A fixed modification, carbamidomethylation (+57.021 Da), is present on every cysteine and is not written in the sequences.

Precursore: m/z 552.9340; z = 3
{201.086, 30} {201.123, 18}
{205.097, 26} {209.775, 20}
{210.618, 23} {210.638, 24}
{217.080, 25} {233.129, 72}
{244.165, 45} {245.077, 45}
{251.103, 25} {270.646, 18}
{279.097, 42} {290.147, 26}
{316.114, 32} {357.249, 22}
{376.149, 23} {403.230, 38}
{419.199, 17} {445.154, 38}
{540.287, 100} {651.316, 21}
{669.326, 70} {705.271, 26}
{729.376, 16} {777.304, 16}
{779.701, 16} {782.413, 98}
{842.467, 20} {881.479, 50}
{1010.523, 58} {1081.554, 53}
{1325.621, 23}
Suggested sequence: APYDEAEVIEHLDR
Reliability: 99%
Mods: none
Molecular formula: C72H109N19O26
Error: +0.6 ppm
Protein: Phycobilisome 32.3 kDa linker polypeptide, phycocyanin-associated, rod (cpcC, Q05237)
Peak annotations: 540.29 [y_4] | 782.41 [y_6] | 669.33 [y_5] | 1010.52 [y_8] | 1081.55 [y_9] | 881.48 [y_7] | 245.08 [DE internal] | 279.10 [YD internal] | 403.23 [y_3] | 445.15 [DEAE internal] | 316.11 [DEA internal] | 201.09 [EA internal] | 290.15 [y_2] | 705.27 [PYDEAE internal] | 217.08 [DE-CO internal] | 251.10 [YD-CO internal] | 1325.62 [y_11] | 376.15 [PYD internal] | 651.32 [y_5-H2O] | 270.65 [y_4 2+]

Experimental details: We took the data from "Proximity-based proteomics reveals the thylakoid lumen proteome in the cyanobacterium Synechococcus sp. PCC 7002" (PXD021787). Species listed for the study: Synechococcus sp. and Picosynechococcus sp. PCC 7002. Sample details: strain: PCC 7002; material: cells; medium: A+ medium, 37 °C, continuous light; treatment: biotin-phenol 2.5 mM 30 min then H2O2 10 mM 1 min (APEX2 labelling); extract: streptavidin enrichment of biotinylated proteins, on-bead trypsin digest. Cleaved with trypsin. Instrument used: Q Exactive HF-X. Charge deconvolution was applied to those fragments whose charge was readable.